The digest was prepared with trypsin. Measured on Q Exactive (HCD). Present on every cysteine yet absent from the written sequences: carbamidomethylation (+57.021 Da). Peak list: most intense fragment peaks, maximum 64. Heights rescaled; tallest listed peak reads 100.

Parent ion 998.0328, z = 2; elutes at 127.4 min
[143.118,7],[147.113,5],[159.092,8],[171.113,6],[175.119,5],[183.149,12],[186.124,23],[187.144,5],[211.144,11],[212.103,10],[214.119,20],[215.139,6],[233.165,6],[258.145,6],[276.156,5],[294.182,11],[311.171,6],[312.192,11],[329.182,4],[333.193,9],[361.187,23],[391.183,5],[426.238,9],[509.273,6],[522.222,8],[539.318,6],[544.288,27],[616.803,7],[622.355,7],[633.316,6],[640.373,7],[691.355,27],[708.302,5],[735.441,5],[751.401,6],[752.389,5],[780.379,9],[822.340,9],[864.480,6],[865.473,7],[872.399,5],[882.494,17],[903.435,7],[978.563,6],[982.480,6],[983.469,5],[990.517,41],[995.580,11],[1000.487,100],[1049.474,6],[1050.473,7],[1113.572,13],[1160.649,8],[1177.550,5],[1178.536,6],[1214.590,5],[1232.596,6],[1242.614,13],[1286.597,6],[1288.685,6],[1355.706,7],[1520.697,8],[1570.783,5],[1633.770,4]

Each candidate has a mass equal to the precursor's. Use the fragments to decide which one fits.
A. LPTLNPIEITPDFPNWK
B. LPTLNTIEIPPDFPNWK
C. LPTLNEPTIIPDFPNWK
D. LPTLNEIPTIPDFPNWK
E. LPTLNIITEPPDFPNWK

LPTLNTIEIPPDFPNWK, listed as B. The b and y ion matches total 9 for A, 15 for B, 9 for C, 9 for D and 11 for E.

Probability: 0.99
Identified fragments: y(1) +K (147.113), y(2) +W (333.193), y(4) +PN (544.288), y(5) +F (691.355), y(7) +PD (903.435), y(8) +P (1000.487), y(9) +I (1113.572), y(10) +E (1242.614), y(11) +I (1355.706), y(13) +NT (1570.783), b(2) +LP (211.144), b(3) +T (312.192), b(5) +LN (539.318), b(8) +TIE (882.494), b(9) +I (995.580), y(8)-H2O (982.480), y(8)-NH3 (983.469), b(3)-H2O (294.182), b(6)-H2O (622.355), b(7)-H2O (735.441), b(8)-H2O (864.480), b(8)-NH3 (865.473), a(2) (183.149), int(TL-CO) (187.144), int(PN) (212.103), int(TL) (215.139), int(TLN-H2O) (311.171), int(TLN) (329.182), int(PTLN) (426.238), imm W (159.092)